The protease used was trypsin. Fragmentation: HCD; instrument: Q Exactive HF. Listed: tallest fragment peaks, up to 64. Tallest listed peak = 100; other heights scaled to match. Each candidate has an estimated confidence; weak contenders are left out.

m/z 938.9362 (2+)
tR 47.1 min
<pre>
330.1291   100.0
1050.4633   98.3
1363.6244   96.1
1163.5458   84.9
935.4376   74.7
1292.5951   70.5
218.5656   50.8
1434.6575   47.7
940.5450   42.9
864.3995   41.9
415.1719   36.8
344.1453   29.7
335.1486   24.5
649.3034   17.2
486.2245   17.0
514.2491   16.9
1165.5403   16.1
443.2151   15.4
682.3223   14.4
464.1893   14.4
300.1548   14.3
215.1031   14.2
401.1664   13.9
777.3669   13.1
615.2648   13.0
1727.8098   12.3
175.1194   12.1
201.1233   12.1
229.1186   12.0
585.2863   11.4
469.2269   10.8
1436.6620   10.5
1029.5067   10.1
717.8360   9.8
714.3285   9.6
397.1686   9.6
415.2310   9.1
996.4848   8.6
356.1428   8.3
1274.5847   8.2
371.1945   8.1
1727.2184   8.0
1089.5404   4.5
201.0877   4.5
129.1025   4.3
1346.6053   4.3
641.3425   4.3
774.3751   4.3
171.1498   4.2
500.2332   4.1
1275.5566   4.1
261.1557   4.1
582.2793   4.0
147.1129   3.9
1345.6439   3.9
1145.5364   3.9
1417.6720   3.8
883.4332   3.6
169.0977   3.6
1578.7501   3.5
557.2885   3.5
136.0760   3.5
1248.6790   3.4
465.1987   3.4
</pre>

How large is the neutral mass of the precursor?
Applying (m/z − 1.00728) × 2 yields 1875.858 Da.

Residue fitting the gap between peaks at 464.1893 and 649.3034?
The spacing comes out at 185.1141. That corresponds to lysine (K) with carbamidomethylation, residue mass 185.1164.

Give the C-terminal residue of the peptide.
The residue is arginine (R).

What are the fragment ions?
175.1194 y1 +R, 335.1486 y2 +C(+57.02), 464.1893 y3 +E, 649.3034 y4 +K(+57.02), 777.3669 y5 +Q, 864.3995 y6 +S, 935.4376 y7 +A, 1050.4633 y8 +D, 1163.5458 y9 +L, 582.2793 y9^2, 1292.5951 y10 +E, 1363.6244 y11 +A, 682.3223 y11^2, 1434.6575 y12 +A, 717.8360 y12^2, 774.3751 y13^2 +L, 215.1031 b2 +VD, 330.1291 b3 +D, 443.2151 b4 +L, 514.2491 b5 +A, 585.2863 b6 +A, 714.3285 b7 +E, 1145.5364 y9-18, 1274.5847 y10-18, 1275.5566 y10-17, 1346.6053 y11-17, 557.2885 a6, 201.0877 int(AE), 201.1233 int(DL-28), 229.1186 int(DL), 300.1548 int(DLA), 344.1453 int(DDL), 371.1945 int(DLAA)

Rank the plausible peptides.
VDDLAAELDASQK(+57.02)EC(+57.02)R (fairly high)

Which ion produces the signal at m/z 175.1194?
The peak at m/z 175.1194 is y1: the last residue (R), charge 1+.

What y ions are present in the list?
y1, y2, y3, y4, y5, y6, y7, y8, y9, y10, y11, y12 and y13.

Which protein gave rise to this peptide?
Myosin heavy chain, muscle (Mhc, P05661), residues 1459 to 1474 (shared; other genes: 1).

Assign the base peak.
m/z 330.1291 represents b3, namely the first 3 residues (VDD), charge 1+.